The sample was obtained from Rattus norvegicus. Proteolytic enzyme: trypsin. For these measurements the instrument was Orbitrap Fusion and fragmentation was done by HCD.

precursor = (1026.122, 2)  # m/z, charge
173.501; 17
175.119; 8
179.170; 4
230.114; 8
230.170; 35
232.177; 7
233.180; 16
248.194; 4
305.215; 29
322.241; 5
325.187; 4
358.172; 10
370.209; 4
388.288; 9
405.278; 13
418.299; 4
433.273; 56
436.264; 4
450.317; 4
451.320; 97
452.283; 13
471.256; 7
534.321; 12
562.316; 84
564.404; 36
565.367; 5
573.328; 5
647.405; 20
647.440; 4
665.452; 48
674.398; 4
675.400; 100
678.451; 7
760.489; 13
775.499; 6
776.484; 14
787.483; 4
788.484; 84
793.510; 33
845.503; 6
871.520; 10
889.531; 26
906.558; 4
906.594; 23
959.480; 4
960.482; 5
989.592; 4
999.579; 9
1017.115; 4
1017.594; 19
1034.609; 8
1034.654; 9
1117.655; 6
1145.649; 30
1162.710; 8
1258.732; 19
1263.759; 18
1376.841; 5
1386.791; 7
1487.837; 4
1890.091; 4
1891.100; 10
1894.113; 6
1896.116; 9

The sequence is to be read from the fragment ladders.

For the precursor at m/z 1026.122 in charge state 2+, the neutral mass is 2050.229 Da.

The y series is read from the C-terminus and starts from water plus a proton (19.018):
y1 451.320: +432.302 = K(+304.21)
y2 564.404: +113.084 = L/I
y3 665.452: +101.048 = T
y4 793.510: +128.058 = Q
y5 906.594: +113.084 = L/I
y6 1034.654: +128.060 = Q
y7 1162.710: +128.056 = Q
y8 1263.759: +101.049 = T
y9 1376.841: +113.082 = L/I
Between the last y ion and the whole peptide (MH+): 674.40 = a gap of unknown composition

b ladder, starting at 1.007 for a proton, read from the N-terminus:
b1 433.273: +432.266 = Q with the terminal +304.21
b2 562.316: +129.043 = E
b3 675.400: +113.084 = L/I
b4 788.484: +113.084 = L/I
b5 889.531: +101.047 = T
b6 1017.594: +128.063 = Q
b7 1145.649: +128.055 = Q
b8 1258.732: +113.083 = L/I
b9 1386.791: +128.059 = Q
b10 1487.837: +101.046 = T
From the last b ion to the whole peptide (MH+, less water): 545.39 = a mass that would fit K(+304.21) + L/I

Match = (tmtpro)-QELITQQIQTLK(tmtpro), mass (calc.) = 2050.228 Da. The steps do not tell L from I, so the letters chosen there are not shown by the ladders.

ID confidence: very strong, 99%
Identified fragments: 675.400 is b3, 451.320 is y1, 562.316 is b2, 788.484 is b4, 433.273 is b1, 665.452 is y3, 564.404 is y2, 793.510 is y4, 1145.649 is b7, 305.215 is intact tag, 889.531 is b5, 906.594 is y5, 647.405 is a3, 1017.594 is b6, 1258.732 is b8, 1263.759 is y8, 776.484 is y4-NH3, 405.278 is a1, 760.489 is a4, 534.321 is a2, 358.172 is internal TQQ, 871.520 is b5-H2O, 1034.654 is y6, 999.579 is b6-H2O, 1162.710 is y7, 230.114 is internal TQ, 1386.791 is b9, 471.256 is internal ITQQ, 775.499 is y4-H2O, 1117.655 is a7, 1376.841 is y9, 1487.837 is b10, 1017.115 is parent-H2O^2+, 989.592 is a6, 647.440 is y3-H2O, 370.209 is internal QQI